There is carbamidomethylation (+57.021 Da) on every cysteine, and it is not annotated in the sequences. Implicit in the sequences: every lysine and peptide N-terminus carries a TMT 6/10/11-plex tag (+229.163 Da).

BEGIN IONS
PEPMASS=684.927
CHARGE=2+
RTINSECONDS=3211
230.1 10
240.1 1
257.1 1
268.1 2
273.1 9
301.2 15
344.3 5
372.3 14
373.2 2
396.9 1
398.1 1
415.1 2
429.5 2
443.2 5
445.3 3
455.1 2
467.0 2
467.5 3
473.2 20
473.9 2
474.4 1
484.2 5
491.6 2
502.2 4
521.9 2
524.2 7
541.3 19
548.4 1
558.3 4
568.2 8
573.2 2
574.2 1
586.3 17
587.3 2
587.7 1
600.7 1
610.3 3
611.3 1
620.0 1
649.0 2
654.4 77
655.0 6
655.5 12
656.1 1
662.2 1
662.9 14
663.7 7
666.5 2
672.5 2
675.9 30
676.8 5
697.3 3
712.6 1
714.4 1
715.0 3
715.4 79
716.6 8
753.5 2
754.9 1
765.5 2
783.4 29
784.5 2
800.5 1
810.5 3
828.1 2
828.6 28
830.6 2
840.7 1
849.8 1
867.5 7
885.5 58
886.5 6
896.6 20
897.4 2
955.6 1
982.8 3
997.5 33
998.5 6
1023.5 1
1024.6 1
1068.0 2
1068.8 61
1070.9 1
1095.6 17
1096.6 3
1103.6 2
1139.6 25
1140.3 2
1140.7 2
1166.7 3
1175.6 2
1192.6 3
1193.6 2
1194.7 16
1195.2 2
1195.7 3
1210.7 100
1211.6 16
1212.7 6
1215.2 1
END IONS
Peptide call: AATIELGPLVR, 0.99
Modified residues: only the fixed ones
Intensity explained: 66%
Cleavages seen: 9 of 10
Source protein: Probable protein adenylyltransferase Fic (fic, P20605)
Position in protein: 44-54
Protein's organism: Escherichia coli
Order not shown by the fragments: P8-L9
Ion assignments: a1 (273.1) | b1 (301.2) | a2 (344.3) | b2 (372.3) | b2 isotope (373.2) | a3 (445.3) | b3 (473.2) | y4 (484.2) | y5-NH3 (524.2) | y5 (541.3) | a4 (558.3) | b4 (586.3) | b4 isotope (587.3) | y6 (654.4) | precursor-H2O++ (675.9) | b5 (715.4) | b5 isotope (716.6) | y7 (783.4) | y7 isotope (784.5) | b6-H2O (810.5) | b6 (828.6) | b7-H2O (867.5) | b7 (885.5) | b7 isotope (886.5) | y8 (896.6) | y8 isotope (897.4) | y9 (997.5) | y9 isotope (998.5) | y10 (1068.8) | b9 (1095.6) | b9 isotope (1096.6) | a10 (1166.7) | b10 (1194.7)

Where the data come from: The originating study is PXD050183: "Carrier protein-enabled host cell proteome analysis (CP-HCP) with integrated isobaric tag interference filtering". Organism(s): Escherichia coli. Experimental condition: strain: DH5-alpha; material: cell lysate digest; medium: LB broth. Digestion was done with trypsin. For these measurements the instrument was Orbitrap Fusion and fragmentation was done by CID. Fragments were measured at unit resolution, so match them within 0.5 m/z.